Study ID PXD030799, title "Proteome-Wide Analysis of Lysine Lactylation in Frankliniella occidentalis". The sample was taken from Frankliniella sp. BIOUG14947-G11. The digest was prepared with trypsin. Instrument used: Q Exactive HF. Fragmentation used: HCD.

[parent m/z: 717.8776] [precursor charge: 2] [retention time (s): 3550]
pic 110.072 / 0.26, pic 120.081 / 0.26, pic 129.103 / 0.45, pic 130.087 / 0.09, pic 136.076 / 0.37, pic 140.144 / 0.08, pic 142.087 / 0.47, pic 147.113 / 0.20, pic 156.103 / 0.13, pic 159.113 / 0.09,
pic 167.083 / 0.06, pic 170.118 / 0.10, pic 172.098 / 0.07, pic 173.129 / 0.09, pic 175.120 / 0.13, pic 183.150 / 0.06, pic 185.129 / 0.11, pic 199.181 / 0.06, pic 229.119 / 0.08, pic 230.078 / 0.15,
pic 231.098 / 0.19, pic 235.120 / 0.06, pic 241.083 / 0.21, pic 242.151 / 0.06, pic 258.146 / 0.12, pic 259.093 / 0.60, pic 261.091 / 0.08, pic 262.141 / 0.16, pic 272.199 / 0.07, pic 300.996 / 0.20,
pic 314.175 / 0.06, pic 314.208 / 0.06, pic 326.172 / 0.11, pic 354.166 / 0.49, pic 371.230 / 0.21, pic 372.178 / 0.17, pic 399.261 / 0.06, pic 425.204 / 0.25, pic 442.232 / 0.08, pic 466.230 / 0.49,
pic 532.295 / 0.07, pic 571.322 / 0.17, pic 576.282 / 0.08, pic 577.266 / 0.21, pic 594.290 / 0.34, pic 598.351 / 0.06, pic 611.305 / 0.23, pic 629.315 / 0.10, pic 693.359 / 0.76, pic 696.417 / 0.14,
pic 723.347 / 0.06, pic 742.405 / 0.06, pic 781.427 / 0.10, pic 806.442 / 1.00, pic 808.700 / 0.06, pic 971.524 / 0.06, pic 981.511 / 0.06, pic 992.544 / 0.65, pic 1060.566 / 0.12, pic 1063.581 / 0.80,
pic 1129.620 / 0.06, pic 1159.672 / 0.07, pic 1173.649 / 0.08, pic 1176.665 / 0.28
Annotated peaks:
- 120.08: immonium F
- 129.10: y1-H2O
- 130.09: y1-NH3
- 147.11: y1
- 185.13: int. LA
- 231.10: a2
- 241.08: b2-H2O
- 258.15: int. AK(cm)
- 259.09: b2
- 262.14: y2
- 314.18: int. ELA
- 354.17: b3-H2O
- 371.23: int. LAK(cm)
- 372.18: b3
- 399.26: int. K(cm)LV
- 425.20: b4-H2O
- 466.23: y4
- 532.30: y9(2+)
- 576.28: y5-H2O
- 577.27: y5-NH3
- 594.29: y5
- 611.31: b5-H2O
- 629.32: b5
- 693.36: y6
- 742.41: b6
- 806.44: y7
- 992.54: y8
- 1063.58: y9
- 1176.67: y10
Best candidate: EELAK(cm)LVQGFDK, moderate, 75%
Measured neutral mass: 1433.741 Da